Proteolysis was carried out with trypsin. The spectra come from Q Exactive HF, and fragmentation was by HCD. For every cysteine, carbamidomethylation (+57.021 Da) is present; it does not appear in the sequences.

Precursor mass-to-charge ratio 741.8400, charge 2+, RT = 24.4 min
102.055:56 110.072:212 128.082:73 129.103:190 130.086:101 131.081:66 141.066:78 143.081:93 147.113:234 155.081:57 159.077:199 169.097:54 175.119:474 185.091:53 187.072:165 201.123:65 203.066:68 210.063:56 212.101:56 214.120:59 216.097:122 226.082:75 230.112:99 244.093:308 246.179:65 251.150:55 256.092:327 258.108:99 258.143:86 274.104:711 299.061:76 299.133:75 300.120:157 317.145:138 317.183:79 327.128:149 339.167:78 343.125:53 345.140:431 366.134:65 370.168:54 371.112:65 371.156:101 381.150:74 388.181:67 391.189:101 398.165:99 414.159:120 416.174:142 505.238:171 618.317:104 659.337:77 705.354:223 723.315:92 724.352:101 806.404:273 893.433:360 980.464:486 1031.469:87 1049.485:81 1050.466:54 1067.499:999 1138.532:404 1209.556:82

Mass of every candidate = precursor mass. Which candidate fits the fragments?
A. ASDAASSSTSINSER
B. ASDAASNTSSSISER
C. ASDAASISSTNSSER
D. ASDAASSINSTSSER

A (ASDAASSSTSINSER). Matched fragment ions of the b and y series: 15 for A, 10 for B, 10 for C and 11 for D.

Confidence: 99%
Peak assignments:
immonium E: 102.055
a2: 131.081
b2-18: 141.066
internal AA: 143.081
b2: 159.077
y1: 175.119
internal DA: 187.072
internal SI: 201.123
internal SD: 203.066
internal AAS-18: 212.101
internal AAS: 230.112
b3-18: 256.092
internal DAA: 258.108
b3: 274.104
a4: 317.145
b4-18: 327.128
b4: 345.140
a5: 388.181
y3: 391.189
b5-18: 398.165
b5: 416.174
y4: 505.238
y5: 618.317
y6: 705.354
y7: 806.404
y8: 893.433
y9: 980.464
y10-18: 1049.485
y10-17: 1050.466
y10: 1067.499
y11: 1138.532
y12: 1209.556